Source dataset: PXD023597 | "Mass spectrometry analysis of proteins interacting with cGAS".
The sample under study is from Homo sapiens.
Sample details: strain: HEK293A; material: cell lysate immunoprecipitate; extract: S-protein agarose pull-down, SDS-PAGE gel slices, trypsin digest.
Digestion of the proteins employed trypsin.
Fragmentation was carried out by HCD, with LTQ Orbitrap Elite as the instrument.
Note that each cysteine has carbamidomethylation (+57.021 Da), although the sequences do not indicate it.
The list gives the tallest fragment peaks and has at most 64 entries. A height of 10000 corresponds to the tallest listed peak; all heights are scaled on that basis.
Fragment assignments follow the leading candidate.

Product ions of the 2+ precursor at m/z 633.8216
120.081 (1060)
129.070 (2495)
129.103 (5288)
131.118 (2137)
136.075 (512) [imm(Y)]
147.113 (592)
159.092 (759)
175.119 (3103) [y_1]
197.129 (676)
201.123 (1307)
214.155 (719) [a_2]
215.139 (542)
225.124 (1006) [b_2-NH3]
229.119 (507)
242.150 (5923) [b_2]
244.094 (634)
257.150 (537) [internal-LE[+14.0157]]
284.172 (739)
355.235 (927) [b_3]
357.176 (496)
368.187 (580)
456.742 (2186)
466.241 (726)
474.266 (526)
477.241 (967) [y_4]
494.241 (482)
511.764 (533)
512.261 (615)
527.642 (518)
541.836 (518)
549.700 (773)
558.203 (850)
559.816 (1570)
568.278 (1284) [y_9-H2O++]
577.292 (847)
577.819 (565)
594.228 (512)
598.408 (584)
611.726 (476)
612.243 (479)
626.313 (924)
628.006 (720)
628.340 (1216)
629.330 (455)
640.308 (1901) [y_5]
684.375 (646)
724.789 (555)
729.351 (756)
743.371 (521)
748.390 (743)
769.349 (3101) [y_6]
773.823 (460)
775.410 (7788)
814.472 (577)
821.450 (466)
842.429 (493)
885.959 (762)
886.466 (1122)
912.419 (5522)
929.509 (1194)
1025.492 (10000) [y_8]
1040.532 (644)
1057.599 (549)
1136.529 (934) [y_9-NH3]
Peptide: IQLE[+14.0157]EYSNTR (90%)
Modified residues: methylation on E4; Error: +2.7 ppm; From protein: Cyclic GMP-AMP synthase (CGAS, Q8N884); Species: Homo sapiens; Neutral mass: 1265.629 Da; Stretches of unproven order: I1-Q2, S7-T9